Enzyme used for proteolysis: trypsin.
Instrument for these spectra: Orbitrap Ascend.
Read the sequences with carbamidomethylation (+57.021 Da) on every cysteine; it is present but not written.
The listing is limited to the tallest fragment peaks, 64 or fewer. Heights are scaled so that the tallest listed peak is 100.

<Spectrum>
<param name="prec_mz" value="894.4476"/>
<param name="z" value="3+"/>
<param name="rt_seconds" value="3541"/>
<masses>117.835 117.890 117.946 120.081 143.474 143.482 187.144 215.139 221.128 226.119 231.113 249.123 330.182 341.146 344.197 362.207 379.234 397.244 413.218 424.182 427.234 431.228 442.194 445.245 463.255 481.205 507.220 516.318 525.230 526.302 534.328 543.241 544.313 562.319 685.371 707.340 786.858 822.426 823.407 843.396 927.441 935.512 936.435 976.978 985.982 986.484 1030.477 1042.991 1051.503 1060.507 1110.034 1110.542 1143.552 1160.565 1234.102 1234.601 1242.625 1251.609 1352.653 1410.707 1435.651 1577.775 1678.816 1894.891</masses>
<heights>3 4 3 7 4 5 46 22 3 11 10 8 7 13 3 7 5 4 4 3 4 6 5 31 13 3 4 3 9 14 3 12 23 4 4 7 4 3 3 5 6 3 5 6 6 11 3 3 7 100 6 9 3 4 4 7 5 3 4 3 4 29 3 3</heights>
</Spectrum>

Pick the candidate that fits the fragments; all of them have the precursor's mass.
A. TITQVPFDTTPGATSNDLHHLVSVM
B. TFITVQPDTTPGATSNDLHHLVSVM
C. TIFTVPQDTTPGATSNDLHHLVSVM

Final answer: C, TIFTVPQDTTPGATSNDLHHLVSVM.

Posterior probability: 99%
Fragment assignments: 1060.507 y20(2+), 187.144 a2, 445.245 b4-H2O, 1577.775 y15, 544.313 b5-H2O, 215.139 b2, 463.255 b4, 341.146 int. PQD, 543.241 int. PQDTT, 226.119 int. PQ, 986.484 b9-NH3, 1110.542 y21(2+)+i, 249.123 y2, 120.081 imm. F, 1234.601 y11-NH3, 362.207 b3, 1051.503 y20-H2O(2+), 1110.034 y21(2+), 442.194 int. PQDT, 1160.565 y22(2+), 685.371 y6, 1234.102 y23(2+), 562.319 b5, 1352.653 y12, 935.512 y8, 344.197 b3-H2O, 822.426 y7, 534.328 a5, 1251.609 y11, 1894.891 y18, 1678.816 y16